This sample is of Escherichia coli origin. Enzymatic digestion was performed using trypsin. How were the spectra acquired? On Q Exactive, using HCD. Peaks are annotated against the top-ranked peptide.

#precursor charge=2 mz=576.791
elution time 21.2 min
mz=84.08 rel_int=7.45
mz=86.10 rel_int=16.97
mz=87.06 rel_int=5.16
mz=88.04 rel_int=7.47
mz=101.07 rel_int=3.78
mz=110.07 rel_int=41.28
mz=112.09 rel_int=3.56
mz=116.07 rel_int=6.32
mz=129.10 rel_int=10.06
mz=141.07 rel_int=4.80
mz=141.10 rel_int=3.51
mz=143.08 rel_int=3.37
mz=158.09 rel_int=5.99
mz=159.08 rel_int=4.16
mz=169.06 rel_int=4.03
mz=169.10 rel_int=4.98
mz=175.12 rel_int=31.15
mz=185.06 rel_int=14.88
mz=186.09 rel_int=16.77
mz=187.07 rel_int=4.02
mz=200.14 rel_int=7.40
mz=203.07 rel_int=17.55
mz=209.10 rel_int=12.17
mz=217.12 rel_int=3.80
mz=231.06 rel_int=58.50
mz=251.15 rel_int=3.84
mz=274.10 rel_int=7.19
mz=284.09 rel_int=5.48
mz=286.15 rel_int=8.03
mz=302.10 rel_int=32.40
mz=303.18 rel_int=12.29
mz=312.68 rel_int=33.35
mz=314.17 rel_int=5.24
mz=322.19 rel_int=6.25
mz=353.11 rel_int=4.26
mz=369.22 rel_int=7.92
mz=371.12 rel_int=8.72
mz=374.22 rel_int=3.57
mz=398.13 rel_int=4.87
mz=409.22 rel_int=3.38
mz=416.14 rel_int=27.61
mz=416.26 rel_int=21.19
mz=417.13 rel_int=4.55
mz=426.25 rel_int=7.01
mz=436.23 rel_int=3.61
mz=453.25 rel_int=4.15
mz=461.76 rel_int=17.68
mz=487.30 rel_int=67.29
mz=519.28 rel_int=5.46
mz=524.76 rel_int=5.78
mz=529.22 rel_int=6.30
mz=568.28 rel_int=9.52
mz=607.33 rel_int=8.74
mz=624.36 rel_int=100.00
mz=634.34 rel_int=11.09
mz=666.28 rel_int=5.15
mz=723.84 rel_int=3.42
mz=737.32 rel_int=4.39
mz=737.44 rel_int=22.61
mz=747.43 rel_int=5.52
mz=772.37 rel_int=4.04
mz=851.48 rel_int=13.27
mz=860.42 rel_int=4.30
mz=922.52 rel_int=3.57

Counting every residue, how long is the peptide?
A total of 10 residues.

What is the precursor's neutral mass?
Applying (m/z − 1.00728) × 2 yields 1151.567 Da.

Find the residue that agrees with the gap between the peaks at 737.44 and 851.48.
A residue mass of 114.04, that of asparagine (N), matches the observed gap of 114.04.

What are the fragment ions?
175.12 = y1 +R, 303.18 = y2 +Q, 416.26 = y3 +I, 487.30 = y4 +A, 624.36 = y5 +H, 312.68 = y5^2+, 737.44 = y6 +I, 369.22 = y6^2+, 851.48 = y7 +N, 426.25 = y7^2+, 922.52 = y8 +A, 461.76 = y8^2+, 519.28 = y9^2+ +D, 231.06 = b2 +DD, 302.10 = b3 +A, 416.14 = b4 +N, 529.22 = b5 +I, 666.28 = b6 +H, 737.32 = b7 +A, 158.09 = y1-NH3, 286.15 = y2-NH3, 607.33 = y5-NH3, 453.25 = y8-NH3^2+, 284.09 = b3-H2O, 398.13 = b4-H2O, 88.04 = a1, 203.07 = a2, 274.10 = a3, 568.28 = prec-NH3^2+, 159.08 = int. DA-CO, 186.09 = int. AN, 187.07 = int. DA, 209.10 = int. HA, 251.15 = int. IH, 322.19 = int. IHA, 436.23 = int. ANIH, 86.10 = immonium L/I, 87.06 = immonium N, 101.07 = immonium Q, 110.07 = immonium H, 112.09 = immonium R-NH3

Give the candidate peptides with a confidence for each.
1. DDANIHAIQR: very strong, 99%

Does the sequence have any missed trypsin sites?
None were missed.

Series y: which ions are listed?
y1, y2, y3, y4, y5, y6, y7, y8 and y9.

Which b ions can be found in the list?
b2, b3, b4, b5, b6 and b7.

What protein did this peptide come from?
Phosphoheptose isomerase (gmhA, P63225), residues 23 to 32.